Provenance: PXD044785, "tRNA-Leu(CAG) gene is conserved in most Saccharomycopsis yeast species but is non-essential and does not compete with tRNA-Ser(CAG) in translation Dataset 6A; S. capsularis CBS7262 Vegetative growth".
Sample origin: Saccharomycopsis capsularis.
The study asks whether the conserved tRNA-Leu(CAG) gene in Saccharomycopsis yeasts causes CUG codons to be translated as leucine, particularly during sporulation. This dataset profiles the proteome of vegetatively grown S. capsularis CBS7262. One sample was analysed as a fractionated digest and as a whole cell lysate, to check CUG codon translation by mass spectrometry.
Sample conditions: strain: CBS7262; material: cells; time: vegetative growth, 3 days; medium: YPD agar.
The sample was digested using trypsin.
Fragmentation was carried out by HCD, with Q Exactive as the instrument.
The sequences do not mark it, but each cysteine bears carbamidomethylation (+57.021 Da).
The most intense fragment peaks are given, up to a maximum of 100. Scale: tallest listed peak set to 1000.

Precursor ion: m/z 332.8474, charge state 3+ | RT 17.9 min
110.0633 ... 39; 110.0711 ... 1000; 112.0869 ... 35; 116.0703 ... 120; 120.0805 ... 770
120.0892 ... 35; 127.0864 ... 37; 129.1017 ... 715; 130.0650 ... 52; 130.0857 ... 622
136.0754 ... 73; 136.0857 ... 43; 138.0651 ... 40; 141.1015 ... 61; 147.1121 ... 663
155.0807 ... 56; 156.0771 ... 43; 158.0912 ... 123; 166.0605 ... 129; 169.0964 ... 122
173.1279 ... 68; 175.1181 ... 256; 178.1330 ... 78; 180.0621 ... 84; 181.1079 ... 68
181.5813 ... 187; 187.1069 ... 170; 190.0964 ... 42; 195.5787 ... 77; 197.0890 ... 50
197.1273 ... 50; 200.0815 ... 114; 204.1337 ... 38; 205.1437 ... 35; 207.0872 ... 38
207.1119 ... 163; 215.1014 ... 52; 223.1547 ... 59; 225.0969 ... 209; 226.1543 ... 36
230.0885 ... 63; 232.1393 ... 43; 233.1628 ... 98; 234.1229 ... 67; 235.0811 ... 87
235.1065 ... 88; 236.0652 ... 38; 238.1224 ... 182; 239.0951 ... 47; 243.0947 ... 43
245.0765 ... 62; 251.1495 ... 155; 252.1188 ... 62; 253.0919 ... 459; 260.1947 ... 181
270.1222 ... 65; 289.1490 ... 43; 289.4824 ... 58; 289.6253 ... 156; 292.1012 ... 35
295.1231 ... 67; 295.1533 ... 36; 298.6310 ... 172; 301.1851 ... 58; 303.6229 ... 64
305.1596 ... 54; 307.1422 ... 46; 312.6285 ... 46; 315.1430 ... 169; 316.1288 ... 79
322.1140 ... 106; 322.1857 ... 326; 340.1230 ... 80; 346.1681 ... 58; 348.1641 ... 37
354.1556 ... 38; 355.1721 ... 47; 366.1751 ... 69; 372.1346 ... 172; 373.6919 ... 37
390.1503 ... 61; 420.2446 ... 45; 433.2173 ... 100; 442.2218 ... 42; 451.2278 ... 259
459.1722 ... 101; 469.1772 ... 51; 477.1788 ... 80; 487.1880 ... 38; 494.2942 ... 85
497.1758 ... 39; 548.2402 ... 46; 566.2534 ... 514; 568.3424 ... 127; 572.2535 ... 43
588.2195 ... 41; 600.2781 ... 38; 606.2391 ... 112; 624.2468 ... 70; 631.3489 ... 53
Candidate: LHDHSFIK, probability 99%
Calculated mass: 995.5189 Da
Precursor mass error: +1.5 ppm
Matched intensity: 41%
From protein: Uricase (DASC09_028280, A0AAV5QMX0)
Residues the ladder does not order: none
Peak identities: [(110.0711, "immonium H"), (120.0805, "immonium F"), (129.1017, "y1-18"), (147.1121, "y1"), (130.0857, "y1-17"), (260.1947, "y2"), (251.1495, "b2"), (322.1140, "internal DHS-18"), (433.2173, "y7-18^2"), (494.2942, "y4"), (477.1788, "internal HDHS"), (340.1230, "internal DHS"), (366.1751, "b3"), (252.1188, "b4^2"), (390.1503, "internal HDH"), (223.1547, "a2"), (631.3489, "y5"), (572.2535, "b5-18"), (442.2218, "y7^2"), (204.1337, "y3^2"), (487.1880, "internal DHSF"), (348.1641, "b3-18"), (373.6919, "y6^2")]